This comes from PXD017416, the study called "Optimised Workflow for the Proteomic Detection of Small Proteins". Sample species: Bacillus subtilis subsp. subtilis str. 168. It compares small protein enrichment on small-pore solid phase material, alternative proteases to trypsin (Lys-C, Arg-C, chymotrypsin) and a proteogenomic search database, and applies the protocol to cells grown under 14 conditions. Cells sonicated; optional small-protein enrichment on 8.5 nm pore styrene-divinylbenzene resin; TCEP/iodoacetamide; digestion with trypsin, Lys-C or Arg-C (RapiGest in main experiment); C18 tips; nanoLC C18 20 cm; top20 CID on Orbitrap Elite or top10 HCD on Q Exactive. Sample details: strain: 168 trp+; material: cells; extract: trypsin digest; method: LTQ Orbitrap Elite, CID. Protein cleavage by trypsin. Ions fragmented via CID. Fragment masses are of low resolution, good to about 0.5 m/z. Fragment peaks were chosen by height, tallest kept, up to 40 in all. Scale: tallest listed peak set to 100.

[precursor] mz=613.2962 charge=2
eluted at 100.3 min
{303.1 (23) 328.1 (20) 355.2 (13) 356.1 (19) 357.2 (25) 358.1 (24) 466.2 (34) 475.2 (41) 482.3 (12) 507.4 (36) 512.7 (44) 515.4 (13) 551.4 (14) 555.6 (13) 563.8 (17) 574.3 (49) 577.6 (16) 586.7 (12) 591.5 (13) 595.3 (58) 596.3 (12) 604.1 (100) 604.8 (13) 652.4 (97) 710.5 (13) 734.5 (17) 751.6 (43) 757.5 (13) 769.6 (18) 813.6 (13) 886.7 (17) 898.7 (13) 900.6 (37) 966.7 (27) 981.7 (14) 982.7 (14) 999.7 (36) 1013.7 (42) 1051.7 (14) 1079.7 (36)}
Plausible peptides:
- (+26)-DADFVTTQFR (prob. 0.80)
Observed mass: 1224.578 Da
Ions assigned:
m/z 551.4: y4
m/z 652.4: y5
m/z 751.6: y6
m/z 898.7: y7
m/z 1013.7: y8
m/z 507.4: y8^2
m/z 328.1: b3
m/z 475.2: b4
m/z 574.3: b5
m/z 734.5: y6-NH3
m/z 604.1: precursor-H2O^2